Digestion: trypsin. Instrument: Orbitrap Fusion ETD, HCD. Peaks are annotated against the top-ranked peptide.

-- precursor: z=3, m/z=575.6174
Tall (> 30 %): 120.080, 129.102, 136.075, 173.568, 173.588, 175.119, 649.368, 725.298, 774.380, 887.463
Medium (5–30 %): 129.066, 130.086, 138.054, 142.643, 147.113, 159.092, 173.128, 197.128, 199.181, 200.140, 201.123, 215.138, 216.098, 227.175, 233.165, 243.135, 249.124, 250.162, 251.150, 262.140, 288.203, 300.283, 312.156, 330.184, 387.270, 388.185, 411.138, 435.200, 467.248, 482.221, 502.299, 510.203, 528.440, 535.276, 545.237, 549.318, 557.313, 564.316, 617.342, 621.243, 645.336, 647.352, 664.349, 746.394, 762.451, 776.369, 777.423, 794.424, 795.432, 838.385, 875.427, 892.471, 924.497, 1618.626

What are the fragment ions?
129.102  y1-H2O
130.086  y1-NH3
136.075  imm. Y
147.113  y1
262.140  y2
411.138  y3
435.200  b3
510.203  y4
617.342  a5
621.243  y5-NH3
645.336  b5
725.298  y6
774.380  b6
838.385  y7
887.463  b7

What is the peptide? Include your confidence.
YRDPLEIISQVC(mmts)DK
Assignment confidence: firm

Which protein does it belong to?
Immunity-related GTPase family M protein 3 (Igtp, Q9DCE9), residues 266 to 279.

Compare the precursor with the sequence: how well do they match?
The calculated m/z comes out at 575.6164, for an error of +1.8 ppm.